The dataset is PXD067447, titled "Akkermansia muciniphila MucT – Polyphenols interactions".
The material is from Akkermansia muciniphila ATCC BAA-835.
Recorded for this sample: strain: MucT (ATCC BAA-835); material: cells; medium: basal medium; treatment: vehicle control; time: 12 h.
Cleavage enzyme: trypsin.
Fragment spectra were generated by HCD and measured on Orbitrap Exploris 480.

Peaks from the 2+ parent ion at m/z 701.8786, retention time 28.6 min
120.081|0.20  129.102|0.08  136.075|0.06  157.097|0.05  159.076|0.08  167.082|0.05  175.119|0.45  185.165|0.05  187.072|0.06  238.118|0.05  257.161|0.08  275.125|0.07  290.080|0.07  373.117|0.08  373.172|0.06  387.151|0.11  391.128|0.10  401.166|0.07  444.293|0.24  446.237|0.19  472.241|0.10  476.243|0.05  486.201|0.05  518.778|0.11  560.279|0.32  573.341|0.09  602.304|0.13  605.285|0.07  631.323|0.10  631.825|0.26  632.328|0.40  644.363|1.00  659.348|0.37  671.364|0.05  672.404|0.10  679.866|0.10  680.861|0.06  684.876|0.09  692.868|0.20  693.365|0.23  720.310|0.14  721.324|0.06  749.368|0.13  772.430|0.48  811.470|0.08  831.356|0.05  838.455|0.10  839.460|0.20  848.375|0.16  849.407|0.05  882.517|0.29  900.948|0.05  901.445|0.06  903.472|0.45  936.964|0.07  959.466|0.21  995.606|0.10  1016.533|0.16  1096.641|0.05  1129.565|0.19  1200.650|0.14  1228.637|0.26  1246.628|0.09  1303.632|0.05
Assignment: DACTIARVEGIVR (99%)
Mods: none | Elemental formula: C58H103N19O19S | Monoisotopic mass: 1401.7398 Da | Mass error: +2.0 ppm | Share of listed intensity explained: 40% | Bond coverage: 9 of 12 | Protein match: DNA-directed RNA polymerase subunit beta' (rpoC, B2UQY1) | Protein's organism: Akkermansia muciniphila | Neutral mass: 1401.743 Da
Peak assignments: 159.076 a2, 175.119 y1, 187.072 b2, 257.161 y2-NH3, 290.080 b3, 373.117 b4-H2O, 391.128 b4, 444.293 y4, 486.201 b5-H2O, 573.341 y5, 644.363 y12^2, 672.404 y6, 692.868 p-H2O^2, 693.365 p-NH3^2, 882.517 y8-NH3, 959.466 b9, 995.606 y9-NH3, 1096.641 y10-NH3, 1129.565 b11, 1228.637 b12
Looks chimeric with: HHLDVFVNYDDKQVNFEEAPSAVQDEETAR/5 at m/z 701.33, with 275.125 b2, 476.243 y4, 602.304 b5, 605.285 y5, 749.368 b6, 848.375 y7